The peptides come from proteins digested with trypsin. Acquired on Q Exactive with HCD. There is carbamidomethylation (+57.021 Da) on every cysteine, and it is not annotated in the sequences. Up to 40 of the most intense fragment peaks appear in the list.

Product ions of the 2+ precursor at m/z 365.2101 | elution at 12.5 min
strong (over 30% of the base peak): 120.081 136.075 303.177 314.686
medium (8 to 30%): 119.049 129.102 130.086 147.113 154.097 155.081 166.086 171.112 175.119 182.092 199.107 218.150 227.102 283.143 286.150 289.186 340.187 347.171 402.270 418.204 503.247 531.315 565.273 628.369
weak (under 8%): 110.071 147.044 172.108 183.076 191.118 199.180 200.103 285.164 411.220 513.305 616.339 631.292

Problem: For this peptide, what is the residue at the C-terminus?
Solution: Lysine (K)

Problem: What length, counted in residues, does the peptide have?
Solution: 7 residues long.

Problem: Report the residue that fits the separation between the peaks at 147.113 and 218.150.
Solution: gap=71.037; residue=alanine (A); residue mass=71.037

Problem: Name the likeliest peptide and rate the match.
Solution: TPELAAK
Assignment confidence: almost certain

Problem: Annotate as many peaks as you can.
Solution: {"y1-H2O": 129.102, "y1-NH3": 130.086, "y1": 147.113, "a2": 171.112, "b2": 199.107, "y2": 218.150, "y3": 289.186, "y6++": 314.686, "int(PEL)": 340.187, "y4": 402.270, "int(PELA)": 411.220, "y5-H2O": 513.305, "y5": 531.315, "y6": 628.369}

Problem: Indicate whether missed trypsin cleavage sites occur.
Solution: None were missed.

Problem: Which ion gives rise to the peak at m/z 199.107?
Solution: The peak at m/z 199.107 comes from b2, that is, the first 2 residues (TP), charge 1+.